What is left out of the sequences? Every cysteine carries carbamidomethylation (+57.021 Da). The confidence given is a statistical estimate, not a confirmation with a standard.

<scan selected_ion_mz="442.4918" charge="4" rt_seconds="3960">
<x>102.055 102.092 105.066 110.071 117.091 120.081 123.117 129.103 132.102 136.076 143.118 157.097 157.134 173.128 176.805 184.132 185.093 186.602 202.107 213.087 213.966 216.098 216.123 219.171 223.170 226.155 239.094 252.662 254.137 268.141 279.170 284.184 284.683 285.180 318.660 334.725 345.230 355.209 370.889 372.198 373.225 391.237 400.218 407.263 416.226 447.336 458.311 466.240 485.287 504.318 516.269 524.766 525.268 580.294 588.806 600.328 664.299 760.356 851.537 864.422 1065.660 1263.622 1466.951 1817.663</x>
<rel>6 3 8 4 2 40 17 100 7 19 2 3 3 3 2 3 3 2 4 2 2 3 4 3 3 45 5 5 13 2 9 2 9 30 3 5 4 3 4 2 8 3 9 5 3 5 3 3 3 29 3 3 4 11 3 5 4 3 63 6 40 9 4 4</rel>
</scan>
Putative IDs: {"SQRYESLKGVDPKFL": "secure"}
Modified residues: none | Elemental formula: C80H127N21O24 | Error: +1.0 ppm | Explained intensity: 27% | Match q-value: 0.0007 | Observed mass: 1765.938 Da
Peak labels:
- imm. E, 102.06
- imm. F, 120.08
- y1+, 132.10
- imm. Y, 136.08
- b3++, 186.60
- b2+, 216.10
- y4++, 252.66
- y2+, 279.17
- b3+, 372.20
- PKF internal, 373.23
- KGVD internal, 400.22
- y3+, 407.26
- y4+, 504.32
- b9-H2O++, 516.27
- b9++, 525.27
- b5+, 664.30
- b7+, 864.42
- b11+, 1263.62

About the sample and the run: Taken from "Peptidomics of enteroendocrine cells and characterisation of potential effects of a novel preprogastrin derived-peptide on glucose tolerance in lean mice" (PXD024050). In terms of species, the sample is from Mus musculus. No digest: the peptides were measured without adding a protease. The measurements were made on Q Exactive.